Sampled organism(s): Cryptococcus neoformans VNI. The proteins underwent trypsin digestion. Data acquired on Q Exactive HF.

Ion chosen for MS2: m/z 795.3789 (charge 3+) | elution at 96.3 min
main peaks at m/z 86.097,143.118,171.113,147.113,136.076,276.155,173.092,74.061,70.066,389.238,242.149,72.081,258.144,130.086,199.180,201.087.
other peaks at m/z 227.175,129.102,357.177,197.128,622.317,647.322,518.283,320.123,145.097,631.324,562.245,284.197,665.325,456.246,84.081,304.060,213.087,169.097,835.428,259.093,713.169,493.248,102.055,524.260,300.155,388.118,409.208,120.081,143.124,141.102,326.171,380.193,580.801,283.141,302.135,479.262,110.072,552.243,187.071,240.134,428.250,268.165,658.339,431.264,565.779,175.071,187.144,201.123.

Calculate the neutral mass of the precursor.
2383.115 Da, i.e. (m/z − 1.00728) × 3.

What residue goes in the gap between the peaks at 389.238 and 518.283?
The spacing of 129.045 matches glutamate (E), whose residue mass is 129.043.

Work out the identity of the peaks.
147.113,y1 +K
74.061,y1++
276.155,y2 +E
389.238,y3 +I
518.283,y4 +E
647.322,y5 +E
562.245,y9++
171.113,b2 +GL
242.149,b3 +A
357.177,b4 +D
456.246,b5 +V
835.428,b8 +EHL
524.260,b10++ +PD
580.801,b11++ +L
631.324,b12++ +T
129.102,y1-H2O
130.086,y1-NH3
258.144,y2-H2O
409.208,b8-H2O++
622.317,b12-H2O++
143.118,a2
428.250,a5
145.097,int. TA-CO
173.092,int. TA
187.071,int. AD
201.087,int. AE
213.087,int. PD
259.093,int. EE
300.155,int. LAD
302.135,int. TAE
326.171,int. LPD
380.193,int. EHL
479.262,int. VEHL
70.066,imm. P
72.081,imm. V
84.081,imm. K-NH3
86.097,imm. L/I
102.055,imm. E
110.072,imm. H

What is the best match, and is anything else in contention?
{"GLADVEHLPDLTAEEM(ox)EEIEK": 0.99}

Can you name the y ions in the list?
y1, y2, y3, y4, y5 and y9.

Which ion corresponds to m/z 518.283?
Peak m/z 518.283 -> y4: the last 4 residues (EIEK), charge 1+.

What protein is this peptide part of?
Aldose reductase (CNAG_02722, J9VHS0), residues 258 to 278.